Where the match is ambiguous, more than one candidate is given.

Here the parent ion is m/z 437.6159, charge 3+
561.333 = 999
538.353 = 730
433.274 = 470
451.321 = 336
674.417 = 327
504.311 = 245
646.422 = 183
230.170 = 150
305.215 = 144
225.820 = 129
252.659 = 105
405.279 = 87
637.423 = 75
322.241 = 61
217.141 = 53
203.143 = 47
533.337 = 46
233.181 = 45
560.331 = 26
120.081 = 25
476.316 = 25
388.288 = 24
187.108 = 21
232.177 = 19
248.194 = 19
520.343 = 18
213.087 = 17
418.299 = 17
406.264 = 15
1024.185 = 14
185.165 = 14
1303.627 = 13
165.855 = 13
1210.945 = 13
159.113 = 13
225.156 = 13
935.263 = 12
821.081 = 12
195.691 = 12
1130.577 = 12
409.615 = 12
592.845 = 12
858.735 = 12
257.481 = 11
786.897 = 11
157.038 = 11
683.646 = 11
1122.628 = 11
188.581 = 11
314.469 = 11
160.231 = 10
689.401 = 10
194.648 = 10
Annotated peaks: y_1 +K[+304.2071] at 451.32 | y_2 +S at 538.35 | y_3 +V at 637.42 | b_1 +[+304.2071]-Q at 433.27 | b_2 +A at 504.31 | b_3 +G at 561.33 | b_4 +L at 674.42 | y_2-H2O at 520.34 | a_1 at 405.28 | a_2 at 476.32 | a_3 at 533.34 | a_4 at 646.42 | int(VS-CO) at 159.11 | int(VS) at 187.11 | intact tag at 305.22
Match: [+304.2071]-QAGLVSK[+304.2071] (near certain)
Elemental formula: C46[13C]14H105N11[15N]4O16
Monoisotopic mass: 1309.8215 Da
Precursor mass error: +3.3 ppm
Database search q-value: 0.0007
Stretches of unproven order: none

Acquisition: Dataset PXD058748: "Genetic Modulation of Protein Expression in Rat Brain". The sample is from Rattus norvegicus. Conditions of this sample: material: whole brain. Proteins were digested with trypsin. Data were collected with HCD fragmentation on Orbitrap Fusion.